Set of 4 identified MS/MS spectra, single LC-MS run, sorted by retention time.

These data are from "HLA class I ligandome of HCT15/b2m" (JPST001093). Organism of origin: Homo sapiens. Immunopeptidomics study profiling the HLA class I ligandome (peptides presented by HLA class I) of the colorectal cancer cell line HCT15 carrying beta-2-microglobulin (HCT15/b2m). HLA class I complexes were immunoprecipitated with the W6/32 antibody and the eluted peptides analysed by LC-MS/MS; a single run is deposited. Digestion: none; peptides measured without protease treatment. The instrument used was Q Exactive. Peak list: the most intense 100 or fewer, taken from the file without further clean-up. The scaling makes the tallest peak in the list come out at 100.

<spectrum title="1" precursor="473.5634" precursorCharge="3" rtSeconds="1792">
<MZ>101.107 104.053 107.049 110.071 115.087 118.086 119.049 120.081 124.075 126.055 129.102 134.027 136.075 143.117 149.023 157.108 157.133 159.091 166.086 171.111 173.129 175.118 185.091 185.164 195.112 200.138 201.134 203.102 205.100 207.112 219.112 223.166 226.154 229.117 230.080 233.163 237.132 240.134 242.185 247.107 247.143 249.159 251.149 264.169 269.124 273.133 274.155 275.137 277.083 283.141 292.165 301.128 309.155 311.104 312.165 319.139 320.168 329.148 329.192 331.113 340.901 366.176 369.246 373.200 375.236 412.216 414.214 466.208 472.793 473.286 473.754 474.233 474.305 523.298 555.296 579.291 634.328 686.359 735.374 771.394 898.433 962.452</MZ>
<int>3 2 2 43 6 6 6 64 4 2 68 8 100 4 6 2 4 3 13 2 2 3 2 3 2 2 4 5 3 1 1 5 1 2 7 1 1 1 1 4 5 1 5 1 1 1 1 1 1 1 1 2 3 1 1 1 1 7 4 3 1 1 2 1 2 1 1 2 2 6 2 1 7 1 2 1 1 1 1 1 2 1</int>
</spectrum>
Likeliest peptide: KYM(ox)EGSKLHYF
Estimated confidence: strong
Elemental formula: C66H95N15O18S | Matched intensity: 52% | Protein: Glucosaminyl-phosphatidylinositol-acyltransferase PIGW (PIGW, Q7Z7B1) | Neutral mass: 1417.668 Da | Order not fixed by the main ion series: K1-Y2, M3-K7
What each peak is: 136.075 Imm-Y, 120.081 Imm-F, 110.071 Imm-H, 166.086 y1, 329.148 y2, 251.149 internal LH, 101.107 a1, 104.053 Imm-M, 466.208 y3, 301.128 internal HY, 292.165 b2, 273.133 internal HY-CO, 414.214 internal LHY, 311.104 internal YM(ox), 275.137 b2-NH3, 579.291 y4, 264.169 a2, 242.185 internal KL, 274.155 b2-H2O, 277.083 internal M(ox)E

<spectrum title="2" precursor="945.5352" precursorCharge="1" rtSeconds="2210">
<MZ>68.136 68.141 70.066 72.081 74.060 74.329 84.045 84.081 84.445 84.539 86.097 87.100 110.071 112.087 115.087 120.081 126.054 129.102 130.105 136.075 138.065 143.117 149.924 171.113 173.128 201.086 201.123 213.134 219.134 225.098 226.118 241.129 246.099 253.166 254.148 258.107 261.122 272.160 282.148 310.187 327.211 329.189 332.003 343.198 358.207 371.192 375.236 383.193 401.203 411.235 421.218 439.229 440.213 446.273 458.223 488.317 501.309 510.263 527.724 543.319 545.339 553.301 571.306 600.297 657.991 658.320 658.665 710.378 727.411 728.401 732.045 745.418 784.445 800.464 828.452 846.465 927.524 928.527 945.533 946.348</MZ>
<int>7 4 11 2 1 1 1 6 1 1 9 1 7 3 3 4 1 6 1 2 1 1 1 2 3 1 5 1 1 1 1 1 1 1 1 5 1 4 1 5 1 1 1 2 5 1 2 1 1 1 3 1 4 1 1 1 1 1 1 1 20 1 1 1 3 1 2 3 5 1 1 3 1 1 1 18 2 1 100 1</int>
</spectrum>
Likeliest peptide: SLAEGLRTV
Estimated confidence: very strong
Elemental formula: C40H72N12O14 | Matched intensity: 62% | Protein: 2'-5'-oligoadenylate synthase 3 (OAS3, Q9Y6K5) | Neutral mass: 944.528 Da | Order not fixed by the main ion series: S1-L2
What each peak is: 945.533 parent, 545.339 y5, 86.097 Imm-L/I, 727.411 b7, 258.107 internal AEG, 201.123 b2, 272.160 b3, 440.213 b5-H2O, 173.128 a2, 710.378 b7-NH3, 745.418 y7, 112.087 Imm-R-NH3, 927.524 parent-H2O, 72.081 Imm-V, 375.236 y3, 458.223 b5, 371.192 internal LAEG, 84.045 Imm-E-H2O, 800.464 a8, 219.134 y2, 553.301 b6-H2O, 828.452 b8, 401.203 b4, 571.306 b6, 74.060 Imm-T, 383.193 b4-H2O, 488.317 y4, 327.211 internal GLR, 928.527 parent-H2O iso1, 87.100 Imm-L/I iso1

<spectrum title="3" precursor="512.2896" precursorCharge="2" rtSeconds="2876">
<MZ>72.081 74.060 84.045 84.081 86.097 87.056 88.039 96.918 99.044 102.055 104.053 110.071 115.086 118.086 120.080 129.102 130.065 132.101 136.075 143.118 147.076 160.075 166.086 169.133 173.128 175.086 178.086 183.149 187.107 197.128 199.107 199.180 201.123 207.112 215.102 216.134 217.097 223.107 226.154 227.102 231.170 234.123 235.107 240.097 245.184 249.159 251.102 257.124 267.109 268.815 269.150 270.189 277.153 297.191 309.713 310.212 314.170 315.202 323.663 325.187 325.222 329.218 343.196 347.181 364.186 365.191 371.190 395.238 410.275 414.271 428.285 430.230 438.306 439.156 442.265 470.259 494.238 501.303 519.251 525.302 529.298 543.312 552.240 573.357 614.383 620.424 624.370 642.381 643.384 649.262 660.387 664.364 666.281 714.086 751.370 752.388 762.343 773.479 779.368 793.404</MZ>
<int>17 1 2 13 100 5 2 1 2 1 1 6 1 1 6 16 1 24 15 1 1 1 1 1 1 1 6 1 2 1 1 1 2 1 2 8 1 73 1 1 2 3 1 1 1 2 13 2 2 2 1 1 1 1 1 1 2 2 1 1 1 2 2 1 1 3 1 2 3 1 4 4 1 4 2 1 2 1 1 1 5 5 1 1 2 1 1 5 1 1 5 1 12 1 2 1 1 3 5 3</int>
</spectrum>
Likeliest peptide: SYISKVDVL
Estimated confidence: very strong
Elemental formula: C47H78N10O15 | Matched intensity: 70% | Protein: Zinc finger FYVE domain-containing protein 26 (ZFYVE26, Q68DK2) | Neutral mass: 1022.565 Da | Order not fixed by the main ion series: S1-Y2, K5-D7
What each peak is: 86.097 Imm-L/I, 223.107 a2, 132.101 y1, 72.081 Imm-V, 136.075 Imm-Y, 84.081 Imm-K-NH3, 251.102 b2, 216.134 internal SK, 660.387 y6, 642.381 y6-H2O, 430.230 internal SKVD, 428.285 internal ISKV, 793.404 b7, 773.479 y7, 329.218 internal ISK, 442.265 internal KVDV, 231.170 y2, 201.123 internal IS, 215.102 internal VD, 343.196 internal KVD, 249.159 internal YI-CO, 187.107 internal VD-CO, 315.202 internal SKV, 88.039 Imm-D, 314.170 internal VDV, 573.357 y5, 297.191 internal SKV-H2O, 173.128 internal IS-CO, 364.186 b3, 277.153 internal YI, 643.384 y6-H2O iso1

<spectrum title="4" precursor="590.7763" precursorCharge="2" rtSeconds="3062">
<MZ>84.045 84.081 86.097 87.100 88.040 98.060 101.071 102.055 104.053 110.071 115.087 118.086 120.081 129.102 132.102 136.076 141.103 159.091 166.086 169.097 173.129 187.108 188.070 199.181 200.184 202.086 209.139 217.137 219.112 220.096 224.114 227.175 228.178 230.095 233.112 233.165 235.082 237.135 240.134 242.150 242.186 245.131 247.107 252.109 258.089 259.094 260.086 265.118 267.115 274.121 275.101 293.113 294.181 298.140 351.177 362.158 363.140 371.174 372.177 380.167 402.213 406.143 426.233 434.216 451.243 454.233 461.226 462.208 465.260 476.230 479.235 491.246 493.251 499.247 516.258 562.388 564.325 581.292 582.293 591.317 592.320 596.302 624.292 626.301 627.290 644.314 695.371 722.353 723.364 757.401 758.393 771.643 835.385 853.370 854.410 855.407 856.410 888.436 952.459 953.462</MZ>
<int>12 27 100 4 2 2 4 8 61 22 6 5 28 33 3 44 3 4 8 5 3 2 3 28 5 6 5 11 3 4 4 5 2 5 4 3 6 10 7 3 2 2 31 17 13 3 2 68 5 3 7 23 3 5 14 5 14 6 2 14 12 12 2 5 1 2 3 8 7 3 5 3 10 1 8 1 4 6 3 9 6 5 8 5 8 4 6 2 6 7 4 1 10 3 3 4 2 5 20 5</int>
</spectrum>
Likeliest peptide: EYMLQNHVF
Estimated confidence: very strong
Elemental formula: C54H77N13O15S | Matched intensity: 56% | Protein: Importin-7 (IPO7, O95373) | Neutral mass: 1179.538 Da | Order not fixed by the main ion series: E1-Y2, H7-V8
What each peak is: 86.097 Imm-L/I, 265.118 a2, 104.053 Imm-M, 136.076 Imm-Y, 120.081 Imm-F, 293.113 b2, 110.071 Imm-H, 252.109 internal NH, 380.167 internal QNH, 351.177 internal NHV, 84.045 Imm-E-H2O, 406.143 b3-H2O, 402.213 y3, 217.137 internal ML-CO, 493.251 internal LQNH, 237.135 internal HV, 627.290 y5-NH3, 166.086 y1, 516.258 y4, 102.055 a1, 275.101 b2-H2O, 757.401 y6, 209.139 internal HV-CO, 479.235 internal QNHV, 888.436 y7, 101.071 Imm-Q, 644.314 y5, 224.114 internal NH-CO, 87.100 Imm-L/I iso1, 242.150 internal LQ, 245.131 internal ML